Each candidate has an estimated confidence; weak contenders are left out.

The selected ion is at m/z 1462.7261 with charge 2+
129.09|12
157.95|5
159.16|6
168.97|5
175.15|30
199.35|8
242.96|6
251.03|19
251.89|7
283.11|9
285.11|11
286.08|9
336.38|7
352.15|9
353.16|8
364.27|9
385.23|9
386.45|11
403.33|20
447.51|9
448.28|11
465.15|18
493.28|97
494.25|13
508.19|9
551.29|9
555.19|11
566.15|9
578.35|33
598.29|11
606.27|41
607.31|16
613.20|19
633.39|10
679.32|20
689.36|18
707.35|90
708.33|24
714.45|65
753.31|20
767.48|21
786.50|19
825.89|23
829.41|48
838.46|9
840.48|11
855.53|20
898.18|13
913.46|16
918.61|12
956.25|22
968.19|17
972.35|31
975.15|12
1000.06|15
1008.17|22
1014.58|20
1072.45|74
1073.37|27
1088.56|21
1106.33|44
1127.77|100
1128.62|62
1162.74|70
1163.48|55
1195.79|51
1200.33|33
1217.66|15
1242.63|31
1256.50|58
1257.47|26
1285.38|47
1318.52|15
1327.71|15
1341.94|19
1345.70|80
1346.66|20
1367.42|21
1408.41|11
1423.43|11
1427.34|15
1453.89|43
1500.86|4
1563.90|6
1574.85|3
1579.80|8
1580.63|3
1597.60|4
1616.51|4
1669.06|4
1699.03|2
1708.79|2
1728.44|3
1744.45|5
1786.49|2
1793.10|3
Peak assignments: 175.15 [y_1] | 714.45 [y_6] | 829.41 [y_7] | 1072.45 [y_9] | 1256.50 [y_11] | 1579.80 [y_14] | 1708.79 [y_15] | 1285.38 [y_24++] | 1341.94 [y_25++] | 493.28 [b_4] | 606.27 [b_5] | 707.35 [b_6] | 918.61 [b_9] | 1088.56 [b_11] | 1345.70 [b_13] | 157.95 [y_1-NH3] | 385.23 [y_3-NH3] | 689.36 [b_6-H2O] | 786.50 [b_7-H2O] | 1327.71 [b_13-H2O] | 578.35 [a_5] | 679.32 [a_6] | 1453.89 [parent-H2O++] | 494.25 [b_4 isotope] | 607.31 [b_5 isotope] | 708.33 [b_6 isotope] | 1073.37 [y_9 isotope] | 1257.47 [y_11 isotope] | 1346.66 [b_13 isotope] | 1580.63 [y_14 isotope]
Candidate: ELLHITPGGGLQEPPEPSQDDNPTQVR
How sure: 99%
Mods: none
Formula: C125H198N36O45
Cleavages seen: 14 of 26
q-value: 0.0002
Precursor neutral mass: 2923.438 Da

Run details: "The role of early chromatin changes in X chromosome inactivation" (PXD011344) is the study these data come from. The sample derives from Mus musculus. Experimental condition: strain: TX1072 female embryonic stem cell line or derived clone; material: embryonic stem cell nuclear extract; extract: anti-FLAG immunoprecipitation, on-bead digest. Digested with trypsin. Mass spectrometer Orbitrap Fusion, fragmentation HCD. Expect fragment mass errors of up to 0.5 m/z.